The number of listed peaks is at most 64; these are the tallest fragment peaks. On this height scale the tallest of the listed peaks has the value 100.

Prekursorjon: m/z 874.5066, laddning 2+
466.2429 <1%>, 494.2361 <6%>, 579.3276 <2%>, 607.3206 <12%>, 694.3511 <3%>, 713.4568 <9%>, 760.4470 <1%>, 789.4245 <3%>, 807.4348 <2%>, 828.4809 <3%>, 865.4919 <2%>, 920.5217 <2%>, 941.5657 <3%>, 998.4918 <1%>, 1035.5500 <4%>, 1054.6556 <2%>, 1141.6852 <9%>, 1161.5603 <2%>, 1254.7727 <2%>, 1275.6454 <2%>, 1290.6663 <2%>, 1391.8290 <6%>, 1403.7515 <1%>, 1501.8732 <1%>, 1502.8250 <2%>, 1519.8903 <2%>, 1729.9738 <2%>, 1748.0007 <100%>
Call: N(deam)IQHISIIDPTGIVVK
How sure: 80%
Also possible: N(deam)IQHLSIIDPTGIVVK - 15%
Mass alone cannot separate the I and L versions.
Measured neutral mass: 1746.999 Da
Marked peaks for the first candidate:
* 1748.0007 = parent
* 607.3206 = b5
* 713.4568 = y7
* 1141.6852 = y11
* 1391.8290 = y13
* 494.2361 = b4
* 1035.5500 = b9
* 789.4245 = b7-H2O
* 828.4809 = y8
* 694.3511 = b6
* 941.5657 = y9
* 920.5217 = b8
* 1054.6556 = y10
* 1254.7727 = y12
* 1519.8903 = y14
* 807.4348 = b7
* 1290.6663 = b12
* 865.4919 = parent-H2O++
* 1502.8250 = b14
* 579.3276 = a5
* 1403.7515 = b13
* 1501.8732 = y14-H2O
* 466.2429 = a4
* 760.4470 = y14++

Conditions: The sample was prepared from Chryseobacterium nematophagum. Experimental condition: material: culture supernatant (secreted proteins); genotype: wild type; time: overnight culture; extract: TCA precipitation. For digestion, trypsin was used. Instrument = timsTOF HT.